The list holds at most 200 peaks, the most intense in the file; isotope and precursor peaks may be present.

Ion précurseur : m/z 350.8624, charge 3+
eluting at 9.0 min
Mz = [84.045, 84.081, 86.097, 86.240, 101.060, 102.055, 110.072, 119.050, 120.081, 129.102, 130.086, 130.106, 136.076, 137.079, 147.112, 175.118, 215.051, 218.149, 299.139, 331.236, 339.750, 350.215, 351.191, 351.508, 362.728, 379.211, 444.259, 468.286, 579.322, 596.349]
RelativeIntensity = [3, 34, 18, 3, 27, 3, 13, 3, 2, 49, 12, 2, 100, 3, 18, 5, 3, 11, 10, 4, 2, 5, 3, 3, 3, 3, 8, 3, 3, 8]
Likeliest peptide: YYKQHLAK
Confidence: 0.99
Chemical formula: C50H75N13O12
Calculated monoisotopic mass: 1049.5658 Da
Precursor error: -0.4 ppm
Source protein: Cullin family profile domain-containing protein (100123007, A0A7M7HA55)
Position in protein: 451-458
Organism: Nasonia vitripennis
Neutral mass: 1049.565 Da
Explained peaks: 84.045 -> Q-NH3 immonium, 84.081 -> K-NH3 immonium, 86.097 -> L/I immonium, 110.072 -> H immonium, 129.102 -> y1-H2O, 130.086 -> y1-NH3, 130.106 -> y1-H2O iso1, 136.076 -> Y immonium, 137.079 -> Y immonium iso1, 147.112 -> y1, 218.149 -> y2, 299.139 -> a2, 331.236 -> y3, 362.728 -> y6^2+, 379.211 -> QHL internal, 444.259 -> y7^2+, 468.286 -> y4, 579.322 -> y5-NH3, 596.349 -> y5

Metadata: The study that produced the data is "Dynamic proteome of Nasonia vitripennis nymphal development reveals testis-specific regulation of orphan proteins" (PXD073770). The specimen is from Nasonia vitripennis. Proteolysis was carried out with trypsin. Spectra from Q Exactive HF.